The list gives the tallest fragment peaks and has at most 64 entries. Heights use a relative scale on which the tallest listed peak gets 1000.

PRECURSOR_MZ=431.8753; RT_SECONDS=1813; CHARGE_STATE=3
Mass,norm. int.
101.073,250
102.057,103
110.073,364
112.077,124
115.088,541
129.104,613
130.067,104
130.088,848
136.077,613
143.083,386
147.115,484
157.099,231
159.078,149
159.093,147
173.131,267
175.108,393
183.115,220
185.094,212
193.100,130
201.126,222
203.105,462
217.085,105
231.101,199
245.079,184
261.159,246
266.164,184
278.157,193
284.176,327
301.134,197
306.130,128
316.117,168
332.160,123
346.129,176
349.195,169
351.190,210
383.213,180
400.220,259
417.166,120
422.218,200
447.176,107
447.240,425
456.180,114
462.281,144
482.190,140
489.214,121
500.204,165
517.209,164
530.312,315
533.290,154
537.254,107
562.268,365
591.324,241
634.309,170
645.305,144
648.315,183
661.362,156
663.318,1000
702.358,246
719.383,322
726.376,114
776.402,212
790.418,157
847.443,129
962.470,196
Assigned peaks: y1 at 147.115 | y2 at 284.176 | y3 at 447.240 | y4 at 562.268 | y5 at 663.318 | y5^2 at 332.160 | y6 at 776.402 | y7 at 847.443 | y8 at 962.470 | b2 at 203.105 | b4 at 447.176 | y1-H2O at 129.104 | y1-NH3 at 130.088 | y2-H2O at 266.164 | y5-H2O at 645.305 | y9-H2O^2 at 537.254 | b2-H2O at 185.094 | b5-H2O at 500.204 | a2 at 175.108 | internal TD at 217.085 | internal TE at 231.101 | internal ED at 245.079 | internal YH at 301.134 | internal EDA at 316.117 | internal TED at 346.129 | internal TEDA at 417.166 | internal TDYH at 517.209 | imm. E at 102.057 | imm. H at 110.073 | imm. Y at 136.077
Interpretation: TTEDAITDYHK, 0.99
Molecular formula: C55H84N14O22
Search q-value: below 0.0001
Observed mass: 1292.604 Da
Residues whose order the peaks leave open: none
Apparently also in the isolation window: AAQELAMK [z=2] - b2 at 143.083 | y2 at 278.157 | y3 at 349.195 | y4 at 462.281 | y5 at 591.324 | y6 at 719.383 | y7 at 790.418

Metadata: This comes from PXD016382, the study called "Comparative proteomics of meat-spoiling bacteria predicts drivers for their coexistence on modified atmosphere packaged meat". The sample: material: bacterial cells; medium: meat simulation medium; time: exponential growth phase. The proteins underwent trypsin digestion. MS/MS on Q Exactive HF-X, fragmentation by HCD.